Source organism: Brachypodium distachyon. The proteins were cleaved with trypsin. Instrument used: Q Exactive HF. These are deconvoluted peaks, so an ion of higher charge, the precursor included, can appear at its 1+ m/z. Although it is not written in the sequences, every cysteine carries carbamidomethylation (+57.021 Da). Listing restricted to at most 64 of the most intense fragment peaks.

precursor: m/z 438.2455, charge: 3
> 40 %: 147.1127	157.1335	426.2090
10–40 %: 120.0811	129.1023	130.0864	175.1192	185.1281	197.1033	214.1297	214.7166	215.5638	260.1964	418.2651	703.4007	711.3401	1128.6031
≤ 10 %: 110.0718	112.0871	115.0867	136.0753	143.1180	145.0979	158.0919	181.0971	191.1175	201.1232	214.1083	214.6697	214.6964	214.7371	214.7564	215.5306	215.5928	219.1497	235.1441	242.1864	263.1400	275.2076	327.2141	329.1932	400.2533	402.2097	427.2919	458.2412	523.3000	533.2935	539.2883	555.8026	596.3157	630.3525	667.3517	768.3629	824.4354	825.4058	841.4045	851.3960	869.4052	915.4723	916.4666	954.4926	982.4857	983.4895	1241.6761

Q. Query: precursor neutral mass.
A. 1311.715 Da, which is the difference m/z − 1.00728 multiplied by 3.

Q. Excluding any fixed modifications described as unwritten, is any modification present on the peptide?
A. Yes, as follows: deamidation on N6.

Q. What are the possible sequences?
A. ALGRPN[Deamidated]GIDGTLK (0.98)

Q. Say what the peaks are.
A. 157.1335 a2, 426.2090 int(GRPN[Deamidated]), 147.1127 y1, 129.1023 y1-18, 1128.6031 y11, 130.0864 y1-17, 703.4007 y7, 418.2651 y4, 185.1281 b2, 260.1964 y2, 214.1297 int(GR), 533.2935 y5, 1241.6761 y12, 327.2141 int(LGR), 400.2533 y4-18, 191.1175 b4-17^2, 555.8026 y11-18^2, 458.2412 y9^2, 242.1864 y2-18, 667.3517 b7, 112.0871 R-17 immonium, 201.1232 y4-17^2, 915.4723 y9

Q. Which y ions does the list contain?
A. y1, y2, y4, y5, y7, y9, y11 and y12.

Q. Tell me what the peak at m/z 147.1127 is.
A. Ion y1 is the peak at m/z 147.1127: the last residue (K), charge 1+.